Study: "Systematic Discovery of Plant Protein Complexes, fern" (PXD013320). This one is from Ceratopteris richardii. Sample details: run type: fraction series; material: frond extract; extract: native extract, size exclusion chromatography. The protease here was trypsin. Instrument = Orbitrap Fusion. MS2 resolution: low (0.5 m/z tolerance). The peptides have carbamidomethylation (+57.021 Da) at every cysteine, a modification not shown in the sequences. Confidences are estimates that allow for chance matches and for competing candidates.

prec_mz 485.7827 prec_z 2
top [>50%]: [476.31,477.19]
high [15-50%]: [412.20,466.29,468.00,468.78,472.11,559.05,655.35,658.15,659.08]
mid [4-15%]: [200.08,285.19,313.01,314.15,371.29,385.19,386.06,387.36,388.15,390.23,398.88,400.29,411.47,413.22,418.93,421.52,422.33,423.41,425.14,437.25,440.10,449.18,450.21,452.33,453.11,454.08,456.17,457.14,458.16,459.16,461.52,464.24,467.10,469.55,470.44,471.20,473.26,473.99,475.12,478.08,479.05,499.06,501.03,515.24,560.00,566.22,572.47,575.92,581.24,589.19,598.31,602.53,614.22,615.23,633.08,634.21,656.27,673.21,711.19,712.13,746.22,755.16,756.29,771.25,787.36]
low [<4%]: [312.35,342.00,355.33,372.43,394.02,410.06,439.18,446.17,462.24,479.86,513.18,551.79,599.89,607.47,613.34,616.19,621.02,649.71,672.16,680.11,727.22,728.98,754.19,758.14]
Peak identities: 472.11 y4, 559.05 y5, 658.15 y6, 771.25 y7, 421.52 y8++, 200.08 b3, 313.01 b4, 412.20 b5, 499.06 b6, 711.19 b8, 285.19 a4, 476.31 parent-H2O++, 413.22 b5 iso1, 560.00 y5 iso1, 659.08 y6 iso1, 712.13 b8 iso1
Best match: GAALVSPDLK
Conf.: 99%
Precursor error: +1.4 ppm | Intensity explained: 39% | Backbone bonds with an ion: 6 of 9 | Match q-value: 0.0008 | Species: Ceratopteris richardii | Order not fixed by the main ion series: G1-A2, P7-D8, L9-K10